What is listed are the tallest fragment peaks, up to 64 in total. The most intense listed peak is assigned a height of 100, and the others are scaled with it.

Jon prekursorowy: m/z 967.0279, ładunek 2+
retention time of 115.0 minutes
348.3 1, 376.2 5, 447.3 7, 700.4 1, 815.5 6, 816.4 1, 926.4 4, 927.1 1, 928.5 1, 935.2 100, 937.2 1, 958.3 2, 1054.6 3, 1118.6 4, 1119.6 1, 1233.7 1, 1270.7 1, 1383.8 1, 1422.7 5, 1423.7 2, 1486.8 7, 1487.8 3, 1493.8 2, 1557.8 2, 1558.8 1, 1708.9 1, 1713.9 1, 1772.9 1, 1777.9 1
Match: [TMTpro]-AAPGVDLTQLLNNM[Oxidation]R, probability 99%
Calculated monoisotopic mass: 1932.0423 Da; Precursor error: -0.6 ppm; Matched intensity: 26%; From protein: Keratin, type I cytoskeletal 10 (KRT10, P13645); Position in protein: 308-322; Taxon: Homo sapiens; Precursor neutral mass: 1932.041 Da
Fragment annotation: a1 (348.3), b1 (376.2), b2 (447.3), b5 (700.4), b6 (815.5), b6+i (816.4), b7 (928.5), y9 (1118.6), y9+i (1119.6), b10 (1270.7), b11 (1383.8), y13 (1486.8), y13+i (1487.8), y14 (1557.8), y14+i (1558.8)

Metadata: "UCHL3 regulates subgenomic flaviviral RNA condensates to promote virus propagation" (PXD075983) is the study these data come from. Organism(s): Homo sapiens. Recorded for this sample: strain: HEK293; material: streptavidin pulldown of cell lysate; extract: biotinylated proteins (BASU proximity labelling, streptavidin enrichment); mixed conditions: ZIKV sfRNA-BoxB or control RNA motif, Zika virus or mock infection. The digest was prepared with trypsin. Mass spectrometer: Q Exactive HF. Fragmentation method: CID. The fragment scans are low resolution (about ±0.5 m/z).